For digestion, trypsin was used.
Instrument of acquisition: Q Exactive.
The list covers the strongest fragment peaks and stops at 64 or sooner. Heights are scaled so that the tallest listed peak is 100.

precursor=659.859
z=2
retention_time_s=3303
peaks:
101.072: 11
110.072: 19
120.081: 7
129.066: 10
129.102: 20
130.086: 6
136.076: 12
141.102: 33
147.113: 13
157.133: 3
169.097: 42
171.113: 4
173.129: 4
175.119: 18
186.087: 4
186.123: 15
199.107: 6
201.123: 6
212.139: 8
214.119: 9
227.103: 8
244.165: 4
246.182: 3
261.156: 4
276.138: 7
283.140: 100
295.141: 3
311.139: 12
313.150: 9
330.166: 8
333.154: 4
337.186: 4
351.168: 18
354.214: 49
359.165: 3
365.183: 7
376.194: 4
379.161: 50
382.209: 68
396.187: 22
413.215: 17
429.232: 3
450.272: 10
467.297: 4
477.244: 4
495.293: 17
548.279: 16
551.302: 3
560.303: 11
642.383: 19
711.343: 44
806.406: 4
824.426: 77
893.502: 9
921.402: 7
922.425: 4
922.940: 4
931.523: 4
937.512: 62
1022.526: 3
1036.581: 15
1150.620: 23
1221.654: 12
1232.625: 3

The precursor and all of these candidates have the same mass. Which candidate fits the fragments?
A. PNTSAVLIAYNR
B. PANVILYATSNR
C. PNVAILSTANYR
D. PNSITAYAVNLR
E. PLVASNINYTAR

Candidate B: PANVILYATSNR. Matches (b and y ions) = 3 for A, 14 for B, 7 for C, 2 for D and 2 for E.

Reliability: very strong
Marked peaks: 175.119 = y1 | 376.194 = y3 | 477.244 = y4 | 548.279 = y5 | 711.343 = y6 | 824.426 = y7 | 937.512 = y8 | 1036.581 = y9 | 1150.620 = y10 | 1221.654 = y11 | 169.097 = b2 | 283.140 = b3 | 382.209 = b4 | 495.293 = b5 | 359.165 = y3-NH3 | 365.183 = b4-NH3 | 141.102 = a2 | 354.214 = a4 | 467.297 = a5 | 186.087 = internal-AN | 186.123 = internal-NV-CO | 214.119 = internal-NV | 136.076 = imm(Y)